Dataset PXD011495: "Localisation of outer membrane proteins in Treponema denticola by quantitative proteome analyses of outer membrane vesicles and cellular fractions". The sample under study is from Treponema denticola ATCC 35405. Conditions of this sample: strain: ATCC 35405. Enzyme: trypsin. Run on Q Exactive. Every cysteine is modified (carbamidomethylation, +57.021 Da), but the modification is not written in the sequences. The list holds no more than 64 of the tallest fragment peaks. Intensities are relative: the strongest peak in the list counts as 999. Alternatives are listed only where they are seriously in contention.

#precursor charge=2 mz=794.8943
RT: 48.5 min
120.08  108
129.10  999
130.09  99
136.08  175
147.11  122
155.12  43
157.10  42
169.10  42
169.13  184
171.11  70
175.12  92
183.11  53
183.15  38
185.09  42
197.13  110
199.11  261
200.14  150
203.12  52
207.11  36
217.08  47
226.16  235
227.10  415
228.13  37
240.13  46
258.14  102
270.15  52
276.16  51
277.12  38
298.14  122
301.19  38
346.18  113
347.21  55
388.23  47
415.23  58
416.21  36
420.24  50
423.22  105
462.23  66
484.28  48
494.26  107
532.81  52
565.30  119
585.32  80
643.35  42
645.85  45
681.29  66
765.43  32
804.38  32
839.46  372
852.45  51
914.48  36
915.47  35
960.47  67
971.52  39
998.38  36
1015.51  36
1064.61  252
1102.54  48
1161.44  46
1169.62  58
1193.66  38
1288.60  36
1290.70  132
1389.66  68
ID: AKTDASYSSIAAFEK
Est. probability: 99%
Other contenders: none
Mods: none; Elemental formula: C70H109N17O25; Monoisotopic mass: 1587.7781 Da; Error: -2.5 ppm; Backbone bonds with an ion: 11 of 14; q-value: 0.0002; From protein: Methyl-accepting chemotaxis protein (TDE_0619, Q73Q25); Location: 221-235; Organism: Treponema denticola; Stretches of unproven order: A1-K2, S8-I10
Fragment annotation:
120.08  imm(F)
129.10  y1-H2O
130.09  y1-NH3
136.08  imm(Y)
147.11  y1
183.11  b2-NH3
200.14  b2
258.14  y2-H2O
276.16  y2
301.19  b3
416.21  b4
423.22  y3
494.26  y4
565.30  y5
852.45  y8
1015.51  y9
1102.54  y10
1288.60  y12
1389.66  y13